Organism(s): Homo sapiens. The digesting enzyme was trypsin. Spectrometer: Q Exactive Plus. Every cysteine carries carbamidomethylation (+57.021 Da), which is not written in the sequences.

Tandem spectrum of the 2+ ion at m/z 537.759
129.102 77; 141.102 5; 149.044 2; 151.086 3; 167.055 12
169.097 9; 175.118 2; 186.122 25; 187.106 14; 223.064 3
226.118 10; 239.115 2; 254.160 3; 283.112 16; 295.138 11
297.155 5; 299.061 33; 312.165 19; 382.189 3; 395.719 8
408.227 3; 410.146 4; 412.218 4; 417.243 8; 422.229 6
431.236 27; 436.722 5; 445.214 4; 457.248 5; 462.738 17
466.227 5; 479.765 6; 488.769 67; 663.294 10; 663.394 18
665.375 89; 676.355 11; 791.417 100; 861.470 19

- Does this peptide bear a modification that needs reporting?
  Yes, phosphorylation on S4.

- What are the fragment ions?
  * 187.11 = y2+
* 412.22 = y4+
* 665.38 = y6+
* 186.12 = b2+
* 410.15 = b4+
* 663.29 = b6+
* 297.16 = y3-H2O+
* 791.42 = y8-H3PO4+
* 169.10 = b2-NH3+
* 226.12 = b3-NH3+
* 312.17 = b4-H3PO4+
* 395.72 = b8-H3PO4++
* 861.47 = b9-H3PO4+
* 431.24 = b9-H3PO4++
* 488.77 = prec-H3PO4++
* 254.16 = PR internal

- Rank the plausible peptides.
  GKGS(+79.97)PRPQAP [confident, 99%]

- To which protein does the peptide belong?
  Nucleolar and coiled-body phosphoprotein 1 (NOLC1, Q14978), residues 535 to 544.